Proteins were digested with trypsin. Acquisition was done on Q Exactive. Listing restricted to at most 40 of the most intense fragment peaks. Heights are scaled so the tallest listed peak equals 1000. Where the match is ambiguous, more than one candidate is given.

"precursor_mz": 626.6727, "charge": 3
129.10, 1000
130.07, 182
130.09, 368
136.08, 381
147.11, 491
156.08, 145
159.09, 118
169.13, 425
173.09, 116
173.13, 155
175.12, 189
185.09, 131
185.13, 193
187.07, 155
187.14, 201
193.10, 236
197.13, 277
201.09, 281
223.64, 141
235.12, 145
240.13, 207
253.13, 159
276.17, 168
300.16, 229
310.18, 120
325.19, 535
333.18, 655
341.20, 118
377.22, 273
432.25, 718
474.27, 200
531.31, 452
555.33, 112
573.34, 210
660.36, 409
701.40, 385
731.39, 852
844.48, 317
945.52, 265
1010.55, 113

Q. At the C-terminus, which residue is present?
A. Residue: lysine (K).

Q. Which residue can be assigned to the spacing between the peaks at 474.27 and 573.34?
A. Spacing 99.07 -> valine (V), residue mass 99.07.

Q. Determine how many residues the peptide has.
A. Peptide length = 17 residues.

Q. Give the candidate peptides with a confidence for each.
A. KFTPVQMTTLAEVVGEK (almost certain, 99%)

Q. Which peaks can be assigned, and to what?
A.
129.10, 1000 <y1-H2O+>
130.07, 182 <none>
130.09, 368 <y1-NH3+>
136.08, 381 <none>
147.11, 491 <y1+>
156.08, 145 <none>
159.09, 118 <none>
169.13, 425 <int. PV-CO>
173.09, 116 <int. AE-CO>
173.13, 155 <none>
175.12, 189 <none>
185.09, 131 <none>
185.13, 193 <int. LA>
187.07, 155 <int. GE>
187.14, 201 <none>
193.10, 236 <none>
197.13, 277 <int. PV>
201.09, 281 <int. AE>
223.64, 141 <none>
235.12, 145 <none>
240.13, 207 <none>
253.13, 159 <none>
276.17, 168 <b2+>
300.16, 229 <int. AEV>
310.18, 120 <none>
325.19, 535 <int. PVQ>
333.18, 655 <y3+>
341.20, 118 <none>
377.22, 273 <b3+>
432.25, 718 <y4+>
474.27, 200 <b4+>
531.31, 452 <y5+>
555.33, 112 <b5-H2O+>
573.34, 210 <b5+>
660.36, 409 <y6+>
701.40, 385 <b6+>
731.39, 852 <y7+>
844.48, 317 <y8+>
945.52, 265 <y9+>
1010.55, 113 <none>

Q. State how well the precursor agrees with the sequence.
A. Calculated m/z 626.6729 implies an error of -0.3 ppm.